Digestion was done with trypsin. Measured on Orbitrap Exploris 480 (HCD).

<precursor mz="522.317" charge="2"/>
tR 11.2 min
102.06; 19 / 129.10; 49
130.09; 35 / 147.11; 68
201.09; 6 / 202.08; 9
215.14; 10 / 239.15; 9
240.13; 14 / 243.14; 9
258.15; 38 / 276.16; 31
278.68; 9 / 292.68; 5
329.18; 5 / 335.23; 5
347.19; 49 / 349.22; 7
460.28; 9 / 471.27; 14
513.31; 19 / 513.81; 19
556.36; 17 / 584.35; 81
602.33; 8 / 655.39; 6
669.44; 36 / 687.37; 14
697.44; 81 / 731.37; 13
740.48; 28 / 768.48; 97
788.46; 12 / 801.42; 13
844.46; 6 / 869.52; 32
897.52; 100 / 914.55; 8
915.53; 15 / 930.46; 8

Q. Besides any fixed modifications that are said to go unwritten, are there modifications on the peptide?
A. No modifications to list.

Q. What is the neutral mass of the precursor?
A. 1042.619 Da. Working: subtract the proton mass 1.00728 from the m/z, then multiply by 2.

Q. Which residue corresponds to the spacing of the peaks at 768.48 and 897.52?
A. The step is 129.04; glutamate (E) has residue mass 129.04 and matches it.

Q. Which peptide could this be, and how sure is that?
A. VRTNLIAEK (0.99)

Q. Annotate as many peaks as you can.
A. y1 147.11; y2 276.16; y3 347.19; y4 460.28; y7 788.46; b4 471.27; b5 584.35; b5++ 292.68; b6 697.44; b6++ 349.22; b7 768.48; b8 897.52; y1-H2O 129.10; y1-NH3 130.09; y2-H2O 258.15; y3-H2O 329.18; b2-NH3 239.15; a5 556.36; a6 669.44; a7 740.48; a8 869.52; precursor-H2O++ 513.31; precursor-NH3++ 513.81; AE internal 201.09; E immonium 102.06